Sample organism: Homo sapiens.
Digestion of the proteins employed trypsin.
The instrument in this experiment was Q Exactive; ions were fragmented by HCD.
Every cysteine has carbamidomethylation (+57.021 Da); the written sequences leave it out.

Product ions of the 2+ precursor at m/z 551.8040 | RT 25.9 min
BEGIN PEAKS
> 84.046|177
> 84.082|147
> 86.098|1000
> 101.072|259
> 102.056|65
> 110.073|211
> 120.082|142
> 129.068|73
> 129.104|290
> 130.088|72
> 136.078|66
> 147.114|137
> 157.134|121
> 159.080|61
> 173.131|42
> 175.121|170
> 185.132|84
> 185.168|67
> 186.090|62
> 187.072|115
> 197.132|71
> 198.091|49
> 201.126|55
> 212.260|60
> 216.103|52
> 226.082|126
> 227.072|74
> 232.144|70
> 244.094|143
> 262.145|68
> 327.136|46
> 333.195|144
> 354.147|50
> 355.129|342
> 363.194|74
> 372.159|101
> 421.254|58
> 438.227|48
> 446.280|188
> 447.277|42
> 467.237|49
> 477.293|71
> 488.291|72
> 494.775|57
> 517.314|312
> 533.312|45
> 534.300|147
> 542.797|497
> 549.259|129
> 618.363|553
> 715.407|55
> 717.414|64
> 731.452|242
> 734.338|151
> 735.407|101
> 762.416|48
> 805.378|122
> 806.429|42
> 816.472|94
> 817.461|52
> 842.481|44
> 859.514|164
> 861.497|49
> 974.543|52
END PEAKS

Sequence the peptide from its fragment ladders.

The precursor at m/z 551.8040, charge 2+, has a neutral mass of 1101.593 Da.

Start at 19.018 (water plus a proton) and follow the y series from the C-terminus:
y1 175.121: +156.103 = R
y2 232.144: +57.023 = G
y3 333.195: +101.051 = T
y4 446.280: +113.085 = L/I
y5 517.314: +71.034 = A
y6 618.363: +101.049 = T
y7 731.452: +113.089 = L/I
y8 859.514: +128.062 = Q
y9 974.543: +115.029 = D
Going from the last y ion to the whole peptide (MH+): 128.06 = Q

With a proton (1.007) as the starting point, the b ladder from the N-terminus reads:
b2 244.094: +243.087 = tentatively D + Q, or E + N, or G + W, order unknown
b3 372.159: +128.065 = Q

This spectrum was matched to QDQLTALTGR, which has a computed mass of 1101.578 Da. Telling L from I takes more than these masses.

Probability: 99%
Identified fragments:
m/z 175.12: y1
m/z 232.14: y2
m/z 333.20: y3
m/z 446.28: y4
m/z 517.31: y5
m/z 618.36: y6
m/z 731.45: y7
m/z 859.51: y8
m/z 974.54: y9
m/z 244.09: b2
m/z 372.16: b3
m/z 842.48: y8-NH3
m/z 421.25: y8-H2O++
m/z 226.08: b2-H2O
m/z 227.07: b2-NH3
m/z 354.15: b3-H2O
m/z 355.13: b3-NH3
m/z 467.24: b4-H2O
m/z 101.07: a1
m/z 216.10: a2
m/z 542.80: p-H2O++
m/z 157.13: internal AL-CO
m/z 159.08: internal TG
m/z 185.13: internal AL
m/z 84.05: Q-NH3 immonium
m/z 86.10: L/I immonium